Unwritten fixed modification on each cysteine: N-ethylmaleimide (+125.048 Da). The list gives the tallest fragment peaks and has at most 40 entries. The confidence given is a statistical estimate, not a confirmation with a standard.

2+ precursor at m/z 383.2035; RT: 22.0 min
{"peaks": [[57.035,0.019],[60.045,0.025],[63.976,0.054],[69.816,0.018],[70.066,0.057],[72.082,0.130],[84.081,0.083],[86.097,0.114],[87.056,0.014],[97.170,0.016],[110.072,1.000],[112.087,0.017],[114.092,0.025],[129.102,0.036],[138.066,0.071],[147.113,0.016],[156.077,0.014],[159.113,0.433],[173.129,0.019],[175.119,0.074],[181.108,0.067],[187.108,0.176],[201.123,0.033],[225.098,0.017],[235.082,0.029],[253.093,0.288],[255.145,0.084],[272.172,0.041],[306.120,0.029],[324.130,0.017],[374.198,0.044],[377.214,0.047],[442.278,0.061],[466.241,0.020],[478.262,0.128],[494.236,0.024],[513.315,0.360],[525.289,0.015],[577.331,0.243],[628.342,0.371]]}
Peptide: HDAGLPR [0.99]
Chemical formula: C32H52N12O10 | Monoisotopic mass: 764.3929 Da | Mass error: -0.6 ppm | Intensity explained: 61% | Stretches of unproven order: G4-L5
Peak annotations:
- immonium P, 70.066
- immonium L/I, 86.097
- immonium H, 110.072
- immonium R-NH3, 112.087
- y1, 175.119
- a2, 225.098
- b2-H2O, 235.082
- b2, 253.093
- y2-NH3, 255.145
- y2, 272.172
- b3-H2O, 306.120
- b3, 324.130
- p-H2O++, 374.198
- y4, 442.278
- a5, 466.241
- b5, 494.236
- y5, 513.315
- y6, 628.342

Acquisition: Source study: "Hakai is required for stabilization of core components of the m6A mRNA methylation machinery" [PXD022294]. Sample: Drosophila melanogaster. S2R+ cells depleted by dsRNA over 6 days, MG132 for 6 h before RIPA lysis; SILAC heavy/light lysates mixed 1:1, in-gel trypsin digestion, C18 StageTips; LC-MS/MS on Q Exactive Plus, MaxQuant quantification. The enzyme used for digestion was trypsin. Precursors were fragmented using HCD; instrument: Q Exactive Plus.